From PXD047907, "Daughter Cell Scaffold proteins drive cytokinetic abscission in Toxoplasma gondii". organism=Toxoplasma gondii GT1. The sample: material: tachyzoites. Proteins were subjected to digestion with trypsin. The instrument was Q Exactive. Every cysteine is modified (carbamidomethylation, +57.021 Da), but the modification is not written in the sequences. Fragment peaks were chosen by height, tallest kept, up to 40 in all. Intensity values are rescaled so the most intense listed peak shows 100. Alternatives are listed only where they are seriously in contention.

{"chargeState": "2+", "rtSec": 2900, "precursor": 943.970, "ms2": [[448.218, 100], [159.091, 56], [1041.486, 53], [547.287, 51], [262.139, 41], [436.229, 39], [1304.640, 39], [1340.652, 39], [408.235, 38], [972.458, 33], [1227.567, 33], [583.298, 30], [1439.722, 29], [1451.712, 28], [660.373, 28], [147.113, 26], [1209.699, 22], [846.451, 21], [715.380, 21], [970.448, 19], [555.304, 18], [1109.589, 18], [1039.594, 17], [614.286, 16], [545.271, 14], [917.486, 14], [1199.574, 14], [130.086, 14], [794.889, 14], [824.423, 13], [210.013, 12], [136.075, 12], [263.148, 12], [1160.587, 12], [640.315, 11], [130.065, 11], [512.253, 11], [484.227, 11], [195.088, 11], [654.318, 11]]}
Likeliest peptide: VAAGHFGSGWAWLVWDK 99%
Modifications: none; Formula: C92H123N23O21; Explained intensity: 78%; Bond coverage: 12 of 16; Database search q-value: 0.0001; Protein: Superoxide dismutase (TGGT1_316310, A0A125YQN9); Taxon: Toxoplasma gondii; Stretches of unproven order: V1-G4, G9-W10
Ions assigned: y(1)-17 at 130.086, y(1) at 147.113, immonium W at 159.091, int GH at 195.088, y(2) at 262.139, a(5) at 408.235, b(5) at 436.229, y(3) at 448.218, y(4) at 547.287, a(6) at 555.304, b(6) at 583.298, b(12)^2+ at 614.286, b(7) at 640.315, y(5) at 660.373, y(13)^2+ at 794.889, y(6) at 846.451, y(7) at 917.486, b(10) at 970.448, b(11) at 1041.486, y(9) at 1160.587, a(12) at 1199.574, b(12) at 1227.567, y(11) at 1304.640, b(13) at 1340.652, b(14) at 1439.722, y(12) at 1451.712